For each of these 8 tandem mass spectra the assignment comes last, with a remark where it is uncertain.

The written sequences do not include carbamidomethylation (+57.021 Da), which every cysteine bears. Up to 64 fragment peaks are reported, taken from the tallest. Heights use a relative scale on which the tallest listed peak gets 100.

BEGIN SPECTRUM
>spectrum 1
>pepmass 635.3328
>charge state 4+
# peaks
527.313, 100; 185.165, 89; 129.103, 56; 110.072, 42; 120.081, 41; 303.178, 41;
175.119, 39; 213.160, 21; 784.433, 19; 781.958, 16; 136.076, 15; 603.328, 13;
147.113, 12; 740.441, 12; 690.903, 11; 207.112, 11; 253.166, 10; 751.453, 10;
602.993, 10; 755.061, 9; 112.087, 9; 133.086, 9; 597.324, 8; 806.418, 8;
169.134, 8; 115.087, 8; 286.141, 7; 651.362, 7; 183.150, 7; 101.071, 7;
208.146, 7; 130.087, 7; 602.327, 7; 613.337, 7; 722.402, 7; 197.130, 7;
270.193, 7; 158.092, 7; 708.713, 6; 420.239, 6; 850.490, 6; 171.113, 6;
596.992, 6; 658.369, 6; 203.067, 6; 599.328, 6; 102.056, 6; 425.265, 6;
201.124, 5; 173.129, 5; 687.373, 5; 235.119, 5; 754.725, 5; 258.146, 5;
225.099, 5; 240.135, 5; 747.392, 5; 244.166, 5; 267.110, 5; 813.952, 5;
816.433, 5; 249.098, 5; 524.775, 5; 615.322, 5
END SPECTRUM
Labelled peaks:
175.119 y(1)
303.178 y(3)
687.373 y(7)
784.433 y(8)
527.313 y(10)++
690.903 y(13)++
740.441 y(14)++
813.952 y(15)++
213.160 b(2)
158.092 y(1)-NH3
781.958 y(15)-CH4SO++
185.165 a(2)
171.113 int. IG
203.067 int. SD
225.099 int. SH
270.193 int. LR
110.072 imm(H)
112.087 imm(R-NH3)
Interpretation: LVSDGTDSHM[Oxidation]VLVDLRPIGVDGAR
Assignment confidence: 90%

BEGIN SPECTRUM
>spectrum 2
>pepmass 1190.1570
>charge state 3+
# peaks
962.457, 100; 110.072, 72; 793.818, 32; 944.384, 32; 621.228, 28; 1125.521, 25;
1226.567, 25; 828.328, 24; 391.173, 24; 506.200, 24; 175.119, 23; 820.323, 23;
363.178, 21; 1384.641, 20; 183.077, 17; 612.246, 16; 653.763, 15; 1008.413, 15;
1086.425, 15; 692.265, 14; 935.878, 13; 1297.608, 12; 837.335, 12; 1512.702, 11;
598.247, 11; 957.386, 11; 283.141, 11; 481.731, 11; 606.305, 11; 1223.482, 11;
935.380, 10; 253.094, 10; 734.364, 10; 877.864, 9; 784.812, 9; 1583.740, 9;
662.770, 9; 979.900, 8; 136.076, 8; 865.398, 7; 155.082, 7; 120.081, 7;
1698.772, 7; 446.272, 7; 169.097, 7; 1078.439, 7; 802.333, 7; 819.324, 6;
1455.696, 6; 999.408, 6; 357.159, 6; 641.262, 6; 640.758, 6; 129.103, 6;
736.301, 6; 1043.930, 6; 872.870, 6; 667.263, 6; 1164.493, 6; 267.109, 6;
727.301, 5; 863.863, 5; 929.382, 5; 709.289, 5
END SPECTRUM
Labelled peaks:
175.119 y(1)
446.272 y(4)
606.305 y(5)
734.364 y(6)
865.398 y(7)
962.457 y(8)
481.731 y(8)++
1125.521 y(9)
1226.567 y(10)
1297.608 y(11)
1384.641 y(12)
1455.696 y(13)
1512.702 y(14)
1583.740 y(15)
1698.772 y(16)
183.077 b(2)-H3PO4
391.173 b(4)-H3PO4
506.200 b(5)-H3PO4
621.228 b(6)-H3PO4
692.265 b(7)-H3PO4
820.323 b(8)-H3PO4
957.386 b(9)-H3PO4
1086.425 b(10)-H3PO4
1223.482 b(11)-H3PO4
612.246 b(11)-H3PO4++
662.770 b(12)-H3PO4++
736.301 b(13)-H3PO4++
793.818 b(14)-H3PO4++
837.335 b(15)-H3PO4++
944.384 b(17)-H3PO4++
979.900 b(18)-H3PO4++
1008.413 b(19)-H3PO4++
1043.930 b(20)-H3PO4++
253.094 int. HD
267.109 int. HE
357.159 int. PMQ
110.072 imm(H)
120.081 imm(F)
136.076 imm(Y)
Interpretation: [Acetyl]-S[Phospho]AAHDDAQHEHTFDSVDAGASATYPMQCSALR
Assignment confidence: 99%

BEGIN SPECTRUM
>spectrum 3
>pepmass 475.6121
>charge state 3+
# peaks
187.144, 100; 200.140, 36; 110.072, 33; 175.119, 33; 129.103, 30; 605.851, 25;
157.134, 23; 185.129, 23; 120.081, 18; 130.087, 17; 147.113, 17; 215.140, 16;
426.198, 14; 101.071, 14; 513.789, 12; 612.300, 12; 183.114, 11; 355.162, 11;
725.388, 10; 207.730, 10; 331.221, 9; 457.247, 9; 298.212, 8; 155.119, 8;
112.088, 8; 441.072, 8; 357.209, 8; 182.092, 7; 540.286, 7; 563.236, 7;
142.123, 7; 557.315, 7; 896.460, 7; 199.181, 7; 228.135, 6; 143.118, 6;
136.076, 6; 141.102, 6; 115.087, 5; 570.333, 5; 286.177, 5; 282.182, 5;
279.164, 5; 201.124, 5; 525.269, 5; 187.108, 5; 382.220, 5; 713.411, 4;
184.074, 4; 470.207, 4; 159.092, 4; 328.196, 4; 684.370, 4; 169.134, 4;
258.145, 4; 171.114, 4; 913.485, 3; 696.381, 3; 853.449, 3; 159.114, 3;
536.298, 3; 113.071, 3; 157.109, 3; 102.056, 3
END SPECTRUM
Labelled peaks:
175.119 y(1)
331.221 y(2)
557.315 y(4)
279.164 y(4)++
713.411 y(6)
357.209 y(6)++
913.485 y(8)
457.247 y(8)++
513.789 y(9)++
570.333 y(10)++
605.851 y(11)++
215.140 b(2)
286.177 b(3)
157.109 y(1)-H2O
540.286 y(4)-NH3
696.381 y(6)-NH3
896.460 y(8)-NH3
187.144 a(2)
298.212 int. IAI
102.056 imm(E)
112.088 imm(R-NH3)
Interpretation: TIAIIAEGVPERR
Assignment confidence: 99%

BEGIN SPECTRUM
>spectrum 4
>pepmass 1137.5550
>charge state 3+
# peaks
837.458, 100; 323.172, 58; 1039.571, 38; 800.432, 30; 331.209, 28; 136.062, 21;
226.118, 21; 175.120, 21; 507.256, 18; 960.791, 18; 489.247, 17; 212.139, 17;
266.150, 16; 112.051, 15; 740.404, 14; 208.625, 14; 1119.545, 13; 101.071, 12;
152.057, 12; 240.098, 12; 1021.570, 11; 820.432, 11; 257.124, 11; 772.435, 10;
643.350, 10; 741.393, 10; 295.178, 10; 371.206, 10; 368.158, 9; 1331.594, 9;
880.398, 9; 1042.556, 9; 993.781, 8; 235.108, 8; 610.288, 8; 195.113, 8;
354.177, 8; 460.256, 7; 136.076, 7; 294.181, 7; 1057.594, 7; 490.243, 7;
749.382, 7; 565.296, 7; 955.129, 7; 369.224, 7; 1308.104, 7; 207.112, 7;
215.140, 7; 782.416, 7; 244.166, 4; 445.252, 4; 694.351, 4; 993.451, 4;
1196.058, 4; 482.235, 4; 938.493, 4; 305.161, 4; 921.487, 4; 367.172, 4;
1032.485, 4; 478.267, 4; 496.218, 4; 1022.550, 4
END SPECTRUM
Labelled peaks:
175.120 y(1)
331.209 y(3)
445.252 y(4)
643.350 y(6)
740.404 y(7)
837.458 y(8)
565.296 b(5)
749.382 b(7)
1042.556 b(10)
820.432 y(8)-NH3
921.487 y(9)-NH3
215.140 a(2)
294.181 int. PPV
323.172 int. PPQ
354.177 int. PQQ
478.267 int. PSPPV
482.235 int. PQQQ
507.256 int. PPQPS
101.071 imm(Q)
Interpretation: ELPPQPSPPVPQQQQQQQQQT[Phospho]TPPPTNGVR
Assignment confidence: 55%
Other candidates: ELPPQPS[Phospho]PPVPQQQQQQQQQTTPPPTNGVR [20%]; ELPPQPSPPVPQQQQQQQQQTT[Phospho]PPPTNGVR [15%]

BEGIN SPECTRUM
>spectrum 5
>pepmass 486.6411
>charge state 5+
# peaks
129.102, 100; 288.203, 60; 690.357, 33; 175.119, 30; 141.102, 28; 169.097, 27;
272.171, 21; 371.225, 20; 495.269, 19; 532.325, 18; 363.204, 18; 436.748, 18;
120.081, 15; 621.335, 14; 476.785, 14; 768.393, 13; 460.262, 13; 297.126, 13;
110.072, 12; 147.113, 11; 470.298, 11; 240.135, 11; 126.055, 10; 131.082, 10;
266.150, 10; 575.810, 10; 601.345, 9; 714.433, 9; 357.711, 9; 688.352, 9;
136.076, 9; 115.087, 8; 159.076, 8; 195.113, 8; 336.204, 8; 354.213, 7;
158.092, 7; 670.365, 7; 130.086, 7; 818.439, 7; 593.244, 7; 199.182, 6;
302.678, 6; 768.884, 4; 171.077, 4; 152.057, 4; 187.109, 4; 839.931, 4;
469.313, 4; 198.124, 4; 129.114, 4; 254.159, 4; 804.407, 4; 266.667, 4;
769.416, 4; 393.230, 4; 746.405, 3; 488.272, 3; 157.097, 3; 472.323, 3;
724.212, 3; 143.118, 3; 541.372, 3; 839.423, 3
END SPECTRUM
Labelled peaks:
175.119 y(1)
688.352 y(5)
169.097 b(2)
266.150 b(3)
363.204 b(4)
158.092 y(1)-NH3
768.393 y(13)-H3PO4++
839.423 y(15)-H3PO4++
141.102 a(2)
240.135 int. PAA
110.072 imm(H)
120.081 imm(F)
129.114 imm(R)
839.931 y(15)-H3PO4++ 13C
Interpretation: APPPPPPAAPPRT[Phospho]PTTDTFHQR
Assignment confidence: 55%
Other candidates: APPPPPPAAPPRTPTT[Phospho]DTFHQR [15%]; APPPPPPAAPPRTPT[Phospho]TDTFHQR [15%]

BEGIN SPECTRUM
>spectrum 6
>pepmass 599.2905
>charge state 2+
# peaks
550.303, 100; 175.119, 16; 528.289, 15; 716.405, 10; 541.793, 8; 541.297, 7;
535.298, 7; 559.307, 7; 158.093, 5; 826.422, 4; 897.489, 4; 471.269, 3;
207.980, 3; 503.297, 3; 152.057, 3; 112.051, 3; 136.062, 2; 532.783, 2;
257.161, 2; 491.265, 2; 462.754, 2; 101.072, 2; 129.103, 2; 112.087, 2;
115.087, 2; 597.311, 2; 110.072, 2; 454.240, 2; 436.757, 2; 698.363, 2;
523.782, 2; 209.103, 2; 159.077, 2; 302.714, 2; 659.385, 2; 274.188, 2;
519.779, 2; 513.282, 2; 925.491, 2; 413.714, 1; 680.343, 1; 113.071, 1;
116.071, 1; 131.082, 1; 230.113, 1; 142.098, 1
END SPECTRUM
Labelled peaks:
175.119 y(1)
274.188 y(2)
503.297 y(4)
659.385 y(6)
716.405 y(7)
436.757 y(8)++
159.077 b(2)
158.093 y(1)-NH3
257.161 y(2)-NH3
471.269 y(9)-H3PO4++
597.311 b(7)-H3PO4
698.363 b(8)-H3PO4
826.422 b(9)-H3PO4
413.714 b(9)-H3PO4++
925.491 b(10)-H3PO4
131.082 a(2)
550.303 parent-H3PO4++
230.113 int. TQ
101.072 imm(Q)
112.087 imm(R-NH3)
Interpretation: TGS[Phospho]RGGVTQVR
Assignment confidence: 98%

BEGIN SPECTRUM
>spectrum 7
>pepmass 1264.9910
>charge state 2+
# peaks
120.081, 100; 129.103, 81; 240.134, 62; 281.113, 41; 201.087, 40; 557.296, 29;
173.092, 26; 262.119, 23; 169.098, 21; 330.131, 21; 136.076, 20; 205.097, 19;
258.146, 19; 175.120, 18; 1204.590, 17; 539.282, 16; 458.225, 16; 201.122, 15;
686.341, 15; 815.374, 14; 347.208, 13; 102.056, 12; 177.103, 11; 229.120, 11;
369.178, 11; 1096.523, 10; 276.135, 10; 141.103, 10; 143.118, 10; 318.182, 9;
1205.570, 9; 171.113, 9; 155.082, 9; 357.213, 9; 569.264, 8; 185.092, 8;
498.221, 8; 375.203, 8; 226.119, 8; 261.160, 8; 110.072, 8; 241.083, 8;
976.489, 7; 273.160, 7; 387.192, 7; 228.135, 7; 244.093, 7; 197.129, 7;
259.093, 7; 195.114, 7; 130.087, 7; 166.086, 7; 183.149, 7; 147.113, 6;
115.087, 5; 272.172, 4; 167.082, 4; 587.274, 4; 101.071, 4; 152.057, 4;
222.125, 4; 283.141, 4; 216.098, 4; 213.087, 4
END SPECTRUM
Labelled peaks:
281.113 y(2)
201.087 b(2)
330.131 b(3)
458.225 b(4)
557.296 b(5)
686.341 b(6)
815.374 b(7)
539.282 b(5)-H2O
173.092 a(2)
262.119 int. GFG
318.182 int. FGL
357.213 int. EKV
375.203 int. GFGL
102.056 imm(E)
120.081 imm(F)
Interpretation: AEEKVEEKEES[Phospho]DEDM[Oxidation]GFGLFD
Assignment confidence: 90%

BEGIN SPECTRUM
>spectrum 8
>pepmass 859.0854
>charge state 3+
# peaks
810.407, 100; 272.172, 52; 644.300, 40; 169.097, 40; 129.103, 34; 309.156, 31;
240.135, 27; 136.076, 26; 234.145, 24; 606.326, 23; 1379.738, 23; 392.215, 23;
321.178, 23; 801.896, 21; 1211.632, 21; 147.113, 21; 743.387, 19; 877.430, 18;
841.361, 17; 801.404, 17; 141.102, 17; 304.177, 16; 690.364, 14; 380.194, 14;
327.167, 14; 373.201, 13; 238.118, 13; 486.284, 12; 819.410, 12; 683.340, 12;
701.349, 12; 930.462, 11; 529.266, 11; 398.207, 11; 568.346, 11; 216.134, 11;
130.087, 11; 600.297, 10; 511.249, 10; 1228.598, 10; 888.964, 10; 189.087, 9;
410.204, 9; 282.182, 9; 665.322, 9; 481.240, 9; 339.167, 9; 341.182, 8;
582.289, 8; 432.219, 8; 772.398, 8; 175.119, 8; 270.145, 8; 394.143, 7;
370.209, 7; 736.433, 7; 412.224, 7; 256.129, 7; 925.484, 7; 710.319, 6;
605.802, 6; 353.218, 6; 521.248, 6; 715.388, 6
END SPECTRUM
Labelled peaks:
147.113 y(1)
432.219 y(4)
644.300 y(6)
772.398 y(7)
930.462 y(9)
1211.632 y(12)
606.326 y(12)++
1379.738 y(14)
690.364 y(14)++
888.964 y(19)++
189.087 b(2)
129.103 y(1)-H2O
130.087 y(1)-NH3
1228.598 y(26)-H2O++
529.266 b(6)-H3PO4
600.297 b(7)-H3PO4
701.349 b(8)-H3PO4
238.118 int. SAP-H2O
240.135 int. PAA
256.129 int. SAP
270.145 int. ATP
282.182 int. PAL
327.167 int. PAAS
341.182 int. KPD
353.218 int. APAL
568.346 int. PALASK
Interpretation: TSLS[Phospho]SAATPAASAPAPALASKPDNNGK
Assignment confidence: 35%
Other candidates: TSLSS[Phospho]AATPAASAPAPALASKPDNNGK [30%]; TSLSSAAT[Phospho]PAASAPAPALASKPDNNGK [15%]

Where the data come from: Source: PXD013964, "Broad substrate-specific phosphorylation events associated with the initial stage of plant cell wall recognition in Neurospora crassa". Species of origin: Neurospora crassa. Protease: trypsin. Note that the instrument was Q Exactive.